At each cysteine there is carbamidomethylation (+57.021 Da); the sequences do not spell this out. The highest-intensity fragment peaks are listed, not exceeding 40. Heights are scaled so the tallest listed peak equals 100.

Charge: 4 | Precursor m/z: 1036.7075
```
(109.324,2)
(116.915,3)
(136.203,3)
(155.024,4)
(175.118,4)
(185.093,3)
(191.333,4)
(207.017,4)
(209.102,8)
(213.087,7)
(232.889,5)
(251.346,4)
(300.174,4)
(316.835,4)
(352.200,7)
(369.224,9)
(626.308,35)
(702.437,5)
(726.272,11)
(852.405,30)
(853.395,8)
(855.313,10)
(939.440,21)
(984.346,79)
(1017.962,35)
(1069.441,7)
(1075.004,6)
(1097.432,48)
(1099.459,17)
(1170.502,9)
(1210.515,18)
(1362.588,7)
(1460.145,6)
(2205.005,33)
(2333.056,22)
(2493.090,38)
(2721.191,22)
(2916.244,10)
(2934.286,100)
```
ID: AHGEDTDEEILPDTQCQGLPRPEQQEACSPEPCPPR
Assignment confidence: 90%
Chemical formula: C169H263N51O65S3 | Theoretical neutral mass: 4142.8004 Da | Precursor error: +0.1 ppm | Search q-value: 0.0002 | Measured neutral mass: 4142.801 Da
Peak identities:
```
(109.324,2) ?
(116.915,3) ?
(136.203,3) ?
(155.024,4) ?
(175.118,4) y1
(185.093,3) SP internal
(191.333,4) ?
(207.017,4) ?
(209.102,8) b2
(213.087,7) PD internal
(232.889,5) ?
(251.346,4) ?
(300.174,4) ?
(316.835,4) ?
(352.200,7) y3-NH3
(369.224,9) y3
(626.308,35) y5
(702.437,5) ?
(726.272,11) b7
(852.405,30) y7
(853.395,8) ?
(855.313,10) b8
(939.440,21) y8
(984.346,79) b9
(1017.962,35) y17 2+
(1069.441,7) a10
(1075.004,6) ?
(1097.432,48) b10
(1099.459,17) y9
(1170.502,9) y10
(1210.515,18) b11
(1362.588,7) ?
(1460.145,6) ?
(2205.005,33) y19
(2333.056,22) y20
(2493.090,38) y21
(2721.191,22) ?
(2916.244,10) y25-H2O
(2934.286,100) y25
```

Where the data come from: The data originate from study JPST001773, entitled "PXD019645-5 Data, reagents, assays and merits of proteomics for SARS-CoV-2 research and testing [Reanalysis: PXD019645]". The proteins underwent trypsin digestion. The peptides were measured on Orbitrap Fusion Lumos.